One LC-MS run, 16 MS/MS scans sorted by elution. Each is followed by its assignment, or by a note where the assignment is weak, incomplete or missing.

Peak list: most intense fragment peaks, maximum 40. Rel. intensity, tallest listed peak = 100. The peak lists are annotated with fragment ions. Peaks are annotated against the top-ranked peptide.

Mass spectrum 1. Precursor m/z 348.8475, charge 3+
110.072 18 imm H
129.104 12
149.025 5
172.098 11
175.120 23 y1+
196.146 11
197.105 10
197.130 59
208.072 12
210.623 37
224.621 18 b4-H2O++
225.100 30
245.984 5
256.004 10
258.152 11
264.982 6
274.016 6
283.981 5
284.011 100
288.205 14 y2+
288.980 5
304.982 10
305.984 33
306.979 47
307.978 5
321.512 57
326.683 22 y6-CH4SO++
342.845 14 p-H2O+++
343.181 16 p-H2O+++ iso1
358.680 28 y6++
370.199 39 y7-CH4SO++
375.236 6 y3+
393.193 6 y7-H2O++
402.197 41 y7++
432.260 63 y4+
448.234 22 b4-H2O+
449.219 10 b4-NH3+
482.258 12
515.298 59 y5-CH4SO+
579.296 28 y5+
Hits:
1) QLSHM[+15.9949]GSIR (firm)

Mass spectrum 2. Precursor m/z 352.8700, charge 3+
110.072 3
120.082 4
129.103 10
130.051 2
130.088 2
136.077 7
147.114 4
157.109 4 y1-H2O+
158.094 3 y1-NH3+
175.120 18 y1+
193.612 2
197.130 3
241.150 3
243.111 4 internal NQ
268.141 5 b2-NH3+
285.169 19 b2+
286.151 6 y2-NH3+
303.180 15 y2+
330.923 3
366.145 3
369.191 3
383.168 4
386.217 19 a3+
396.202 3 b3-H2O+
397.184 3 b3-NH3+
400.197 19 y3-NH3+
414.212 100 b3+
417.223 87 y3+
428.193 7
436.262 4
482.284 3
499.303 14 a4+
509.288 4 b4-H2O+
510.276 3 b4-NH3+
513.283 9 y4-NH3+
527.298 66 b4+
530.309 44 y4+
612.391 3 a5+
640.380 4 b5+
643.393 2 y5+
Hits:
1) RQELLNQR (firm)

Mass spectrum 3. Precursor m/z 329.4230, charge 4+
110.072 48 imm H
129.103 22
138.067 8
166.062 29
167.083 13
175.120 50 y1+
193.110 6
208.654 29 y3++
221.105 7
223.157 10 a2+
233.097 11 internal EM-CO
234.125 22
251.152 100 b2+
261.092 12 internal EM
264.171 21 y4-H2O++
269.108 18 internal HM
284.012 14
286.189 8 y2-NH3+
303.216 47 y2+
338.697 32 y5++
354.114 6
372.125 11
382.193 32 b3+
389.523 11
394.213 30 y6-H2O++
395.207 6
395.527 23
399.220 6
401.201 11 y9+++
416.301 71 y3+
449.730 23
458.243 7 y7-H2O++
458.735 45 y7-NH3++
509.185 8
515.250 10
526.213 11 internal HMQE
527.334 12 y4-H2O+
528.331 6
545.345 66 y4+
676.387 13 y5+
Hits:
1) IHMQEMELKR (firm)

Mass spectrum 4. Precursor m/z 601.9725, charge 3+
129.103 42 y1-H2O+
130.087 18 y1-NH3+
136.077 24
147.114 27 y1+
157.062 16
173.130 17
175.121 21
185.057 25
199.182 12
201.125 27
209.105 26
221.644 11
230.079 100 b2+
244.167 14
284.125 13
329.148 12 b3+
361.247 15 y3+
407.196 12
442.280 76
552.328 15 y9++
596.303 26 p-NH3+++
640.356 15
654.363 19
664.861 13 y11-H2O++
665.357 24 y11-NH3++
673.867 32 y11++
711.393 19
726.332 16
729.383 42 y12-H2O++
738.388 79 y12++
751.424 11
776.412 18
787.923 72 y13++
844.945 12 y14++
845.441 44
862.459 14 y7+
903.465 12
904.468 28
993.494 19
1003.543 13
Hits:
1) N[+0.9840]NVEQDLKEKEDTIK (fair)
2) NN[+0.9840]VEQDLKEKEDTIK (speculative)
These differ only in where the modification sits.

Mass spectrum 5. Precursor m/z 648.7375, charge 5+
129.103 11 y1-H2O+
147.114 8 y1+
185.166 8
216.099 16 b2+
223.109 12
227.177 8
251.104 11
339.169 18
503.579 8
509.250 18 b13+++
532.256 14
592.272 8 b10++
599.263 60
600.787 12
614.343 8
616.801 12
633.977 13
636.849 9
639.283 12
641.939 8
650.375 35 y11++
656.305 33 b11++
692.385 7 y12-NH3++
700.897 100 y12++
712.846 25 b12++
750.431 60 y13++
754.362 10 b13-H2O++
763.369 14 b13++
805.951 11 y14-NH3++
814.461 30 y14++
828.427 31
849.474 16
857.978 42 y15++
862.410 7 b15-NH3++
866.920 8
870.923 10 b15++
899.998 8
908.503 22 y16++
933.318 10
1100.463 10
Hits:
1) SQHQTKEEQSQITSQVTGQIGWRREGIK (good)

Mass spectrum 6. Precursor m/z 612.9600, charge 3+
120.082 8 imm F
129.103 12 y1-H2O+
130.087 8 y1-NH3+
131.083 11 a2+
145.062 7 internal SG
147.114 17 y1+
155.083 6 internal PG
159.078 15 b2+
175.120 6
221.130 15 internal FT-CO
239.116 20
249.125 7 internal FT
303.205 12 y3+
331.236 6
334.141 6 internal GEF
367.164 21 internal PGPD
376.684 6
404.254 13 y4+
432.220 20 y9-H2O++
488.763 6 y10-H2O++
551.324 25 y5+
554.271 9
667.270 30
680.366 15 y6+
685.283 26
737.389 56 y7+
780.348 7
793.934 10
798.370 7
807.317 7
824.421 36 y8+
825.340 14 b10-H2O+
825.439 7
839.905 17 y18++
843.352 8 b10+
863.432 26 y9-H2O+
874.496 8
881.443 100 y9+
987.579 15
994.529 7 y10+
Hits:
1) GTPGPDSSGSLGSGEFTGVK (firm)

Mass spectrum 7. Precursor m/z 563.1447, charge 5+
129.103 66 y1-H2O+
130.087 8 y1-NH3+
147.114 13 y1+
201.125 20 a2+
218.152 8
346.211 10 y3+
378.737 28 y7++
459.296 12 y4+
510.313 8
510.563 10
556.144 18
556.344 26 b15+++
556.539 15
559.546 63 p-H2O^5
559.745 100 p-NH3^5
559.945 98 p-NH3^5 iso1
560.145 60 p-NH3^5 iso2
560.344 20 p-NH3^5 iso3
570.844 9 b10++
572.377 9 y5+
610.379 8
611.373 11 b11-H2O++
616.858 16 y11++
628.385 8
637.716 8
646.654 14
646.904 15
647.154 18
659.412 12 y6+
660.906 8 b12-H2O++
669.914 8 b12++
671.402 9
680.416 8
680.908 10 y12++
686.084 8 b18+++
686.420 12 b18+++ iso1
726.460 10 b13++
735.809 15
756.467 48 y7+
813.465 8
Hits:
1) EVGRTKLEVKVVIKSNFKPSLLAQK (good)

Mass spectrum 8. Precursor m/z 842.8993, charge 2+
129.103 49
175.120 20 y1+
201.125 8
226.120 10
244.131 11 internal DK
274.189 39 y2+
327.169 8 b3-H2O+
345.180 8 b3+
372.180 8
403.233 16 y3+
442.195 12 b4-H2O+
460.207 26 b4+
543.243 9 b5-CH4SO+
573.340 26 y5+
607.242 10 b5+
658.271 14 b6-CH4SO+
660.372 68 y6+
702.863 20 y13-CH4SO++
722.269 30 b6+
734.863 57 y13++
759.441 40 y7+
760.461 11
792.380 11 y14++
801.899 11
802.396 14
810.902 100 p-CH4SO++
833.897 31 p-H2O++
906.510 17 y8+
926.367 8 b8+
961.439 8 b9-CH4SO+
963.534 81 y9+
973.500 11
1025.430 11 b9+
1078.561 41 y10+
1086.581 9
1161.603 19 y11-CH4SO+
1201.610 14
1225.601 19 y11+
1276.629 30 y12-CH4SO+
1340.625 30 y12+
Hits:
1) TDKDM[+15.9949]DGFVSGLEVR (firm)

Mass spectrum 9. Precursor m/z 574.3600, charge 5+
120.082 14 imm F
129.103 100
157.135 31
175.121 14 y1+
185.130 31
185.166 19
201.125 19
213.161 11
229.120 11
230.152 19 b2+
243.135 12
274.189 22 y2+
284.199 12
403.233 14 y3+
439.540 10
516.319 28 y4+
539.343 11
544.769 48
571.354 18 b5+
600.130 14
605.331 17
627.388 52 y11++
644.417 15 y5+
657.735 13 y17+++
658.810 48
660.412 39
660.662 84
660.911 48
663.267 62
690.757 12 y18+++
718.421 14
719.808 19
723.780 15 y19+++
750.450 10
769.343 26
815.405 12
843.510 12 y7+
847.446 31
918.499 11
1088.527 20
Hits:
1) TKLEVKVVIKSNFKPSLLAQKIEVR (good)

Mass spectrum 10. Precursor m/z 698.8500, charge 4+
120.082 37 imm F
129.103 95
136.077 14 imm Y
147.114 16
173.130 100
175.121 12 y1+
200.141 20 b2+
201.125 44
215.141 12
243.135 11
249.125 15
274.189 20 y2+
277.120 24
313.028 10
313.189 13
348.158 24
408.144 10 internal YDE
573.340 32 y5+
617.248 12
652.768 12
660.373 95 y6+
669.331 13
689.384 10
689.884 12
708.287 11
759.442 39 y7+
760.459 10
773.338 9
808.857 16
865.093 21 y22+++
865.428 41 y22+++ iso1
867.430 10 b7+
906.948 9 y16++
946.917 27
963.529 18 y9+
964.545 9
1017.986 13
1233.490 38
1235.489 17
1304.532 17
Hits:
1) AKYDEIFLKTDKDM[+15.9949]DGFVSGLEVR (good)

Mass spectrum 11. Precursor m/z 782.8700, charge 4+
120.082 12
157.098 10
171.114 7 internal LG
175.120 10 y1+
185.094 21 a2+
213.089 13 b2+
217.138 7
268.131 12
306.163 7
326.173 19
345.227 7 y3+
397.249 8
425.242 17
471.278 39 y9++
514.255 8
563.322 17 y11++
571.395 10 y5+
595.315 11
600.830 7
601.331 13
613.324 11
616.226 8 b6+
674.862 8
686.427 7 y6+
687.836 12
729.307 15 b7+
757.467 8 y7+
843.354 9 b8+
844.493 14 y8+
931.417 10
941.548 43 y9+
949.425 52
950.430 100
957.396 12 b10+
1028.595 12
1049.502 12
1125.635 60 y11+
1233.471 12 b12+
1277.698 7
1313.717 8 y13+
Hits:
1) DPSSNDINGGM[+15.9949]EPTPSTVSTPSPSADLLGLR (good)

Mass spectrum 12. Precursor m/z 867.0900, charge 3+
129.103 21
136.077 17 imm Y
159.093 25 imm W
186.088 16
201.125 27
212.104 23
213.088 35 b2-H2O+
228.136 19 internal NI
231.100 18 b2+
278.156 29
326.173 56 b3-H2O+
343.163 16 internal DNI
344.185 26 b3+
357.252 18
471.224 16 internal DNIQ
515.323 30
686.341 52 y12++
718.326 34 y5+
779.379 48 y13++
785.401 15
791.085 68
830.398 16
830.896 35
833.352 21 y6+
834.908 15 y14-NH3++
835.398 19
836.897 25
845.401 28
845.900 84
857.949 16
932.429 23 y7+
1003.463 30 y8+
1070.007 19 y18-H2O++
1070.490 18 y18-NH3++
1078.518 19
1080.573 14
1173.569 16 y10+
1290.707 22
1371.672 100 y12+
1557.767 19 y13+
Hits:
1) ETLVQ[+0.9840]DNIQWPTGLAVDYHNER (fair)
2) ETLVQDNIQWPTGLAVDYHNER at M+1 (speculative)

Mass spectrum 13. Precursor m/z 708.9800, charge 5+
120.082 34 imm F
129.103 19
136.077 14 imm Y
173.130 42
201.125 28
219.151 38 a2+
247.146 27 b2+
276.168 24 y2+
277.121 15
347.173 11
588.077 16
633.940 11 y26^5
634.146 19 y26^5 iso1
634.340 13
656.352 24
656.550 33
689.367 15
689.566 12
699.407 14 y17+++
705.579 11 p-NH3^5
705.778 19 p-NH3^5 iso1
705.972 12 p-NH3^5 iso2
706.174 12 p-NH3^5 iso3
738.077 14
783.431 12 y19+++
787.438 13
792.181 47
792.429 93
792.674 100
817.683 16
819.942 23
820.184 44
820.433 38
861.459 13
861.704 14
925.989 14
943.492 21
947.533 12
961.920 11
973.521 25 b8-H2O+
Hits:
1) VFEPKLNYSDHDVIKWVRYIGRSGIYETR (tentative)

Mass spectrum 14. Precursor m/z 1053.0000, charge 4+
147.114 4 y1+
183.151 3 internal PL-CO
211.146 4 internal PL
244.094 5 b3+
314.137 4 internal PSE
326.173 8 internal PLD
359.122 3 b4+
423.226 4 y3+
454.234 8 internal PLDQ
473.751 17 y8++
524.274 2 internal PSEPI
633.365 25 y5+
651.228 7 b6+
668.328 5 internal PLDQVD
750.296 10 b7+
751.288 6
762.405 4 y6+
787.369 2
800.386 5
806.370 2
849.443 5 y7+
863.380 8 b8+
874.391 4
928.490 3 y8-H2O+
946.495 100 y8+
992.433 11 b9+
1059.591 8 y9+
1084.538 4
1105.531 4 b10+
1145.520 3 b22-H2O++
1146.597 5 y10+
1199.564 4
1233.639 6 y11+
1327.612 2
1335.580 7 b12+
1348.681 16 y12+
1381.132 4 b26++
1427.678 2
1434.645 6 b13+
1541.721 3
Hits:
1) AGDDYEVLELDDVPKENSSGSSPLDQVDSSLPSEPIFEK at M+1 (good)

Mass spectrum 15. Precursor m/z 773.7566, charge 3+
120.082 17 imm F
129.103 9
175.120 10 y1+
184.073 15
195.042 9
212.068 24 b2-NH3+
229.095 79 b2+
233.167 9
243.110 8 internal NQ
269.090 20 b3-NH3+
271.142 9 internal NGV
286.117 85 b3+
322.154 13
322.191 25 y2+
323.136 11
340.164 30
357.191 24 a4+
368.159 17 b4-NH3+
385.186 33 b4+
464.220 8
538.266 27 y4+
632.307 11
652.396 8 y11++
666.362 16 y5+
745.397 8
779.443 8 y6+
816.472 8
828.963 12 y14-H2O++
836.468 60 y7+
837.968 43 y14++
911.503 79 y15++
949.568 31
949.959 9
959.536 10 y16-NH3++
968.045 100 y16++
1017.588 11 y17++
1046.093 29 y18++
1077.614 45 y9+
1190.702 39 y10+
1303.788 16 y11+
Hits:
1) NNGVLFENQLLQIGLKSEFR (firm)

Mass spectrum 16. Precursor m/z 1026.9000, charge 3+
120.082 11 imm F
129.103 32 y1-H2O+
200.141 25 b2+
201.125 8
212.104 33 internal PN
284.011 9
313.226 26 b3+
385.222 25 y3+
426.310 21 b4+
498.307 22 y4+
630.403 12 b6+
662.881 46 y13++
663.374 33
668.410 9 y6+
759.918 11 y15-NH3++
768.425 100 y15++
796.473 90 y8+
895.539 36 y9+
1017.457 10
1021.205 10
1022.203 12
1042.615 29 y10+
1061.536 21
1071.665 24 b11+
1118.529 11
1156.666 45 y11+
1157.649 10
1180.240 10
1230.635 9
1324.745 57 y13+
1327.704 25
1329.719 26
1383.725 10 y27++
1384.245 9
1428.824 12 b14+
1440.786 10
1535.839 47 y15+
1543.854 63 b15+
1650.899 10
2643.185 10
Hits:
1) AKIIGFGSALLEEVDPNPANFVGAGIIHTK (firm)

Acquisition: organism=Homo sapiens. Proteins were digested with trypsin. Dissociation method: HCD.